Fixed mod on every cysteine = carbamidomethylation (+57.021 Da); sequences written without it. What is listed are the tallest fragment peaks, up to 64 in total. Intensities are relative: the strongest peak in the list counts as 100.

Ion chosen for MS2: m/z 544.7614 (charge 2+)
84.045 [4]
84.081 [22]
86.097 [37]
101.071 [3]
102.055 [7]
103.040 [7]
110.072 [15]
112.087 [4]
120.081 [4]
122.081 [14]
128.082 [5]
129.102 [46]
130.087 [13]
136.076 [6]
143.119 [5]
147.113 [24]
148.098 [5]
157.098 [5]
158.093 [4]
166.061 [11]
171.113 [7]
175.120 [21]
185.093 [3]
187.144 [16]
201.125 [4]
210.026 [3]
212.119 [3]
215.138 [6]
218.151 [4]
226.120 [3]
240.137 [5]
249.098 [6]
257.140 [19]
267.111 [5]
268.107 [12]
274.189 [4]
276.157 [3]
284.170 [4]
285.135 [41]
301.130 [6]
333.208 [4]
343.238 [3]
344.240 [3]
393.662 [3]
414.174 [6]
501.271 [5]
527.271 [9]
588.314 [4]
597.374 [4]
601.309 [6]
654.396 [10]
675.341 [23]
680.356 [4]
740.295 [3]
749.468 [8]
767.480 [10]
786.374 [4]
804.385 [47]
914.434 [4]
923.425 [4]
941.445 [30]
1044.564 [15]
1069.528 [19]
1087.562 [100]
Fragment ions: 175.120 -> y1, 588.314 -> y5, 675.341 -> y6, 804.385 -> y7, 941.445 -> y8, 285.135 -> b2, 414.174 -> b3, 158.093 -> y1-NH3, 786.374 -> y7-H2O, 923.425 -> y8-H2O, 257.140 -> a2, 84.045 -> imm(E-H2O), 86.097 -> imm(L/I), 102.055 -> imm(E), 110.072 -> imm(H), 112.087 -> imm(R-NH3), 120.081 -> imm(F)
Interpretation: FHESGNLER (prob. 0.99)
Mods: none
Cleavages seen: 5 of 8
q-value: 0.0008
Source protein: tRNA wybutosine-synthesizing protein 2 (TRM12, Q04235)
Location: 69-77
Species: Saccharomyces cerevisiae

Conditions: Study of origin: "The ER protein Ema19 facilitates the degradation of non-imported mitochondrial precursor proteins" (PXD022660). Organisms in this study: Chlamydomonas reinhardtii and Saccharomyces cerevisiae. Conditions of this sample: material: cell lysate; medium: full medium with 2% glucose; extract: GFP-Trap co-immunoprecipitation, on-bead tryptic digest. Proteolysis: trypsin. MS used: Q Exactive HF. Note that fragments of known charge are reported as if singly charged.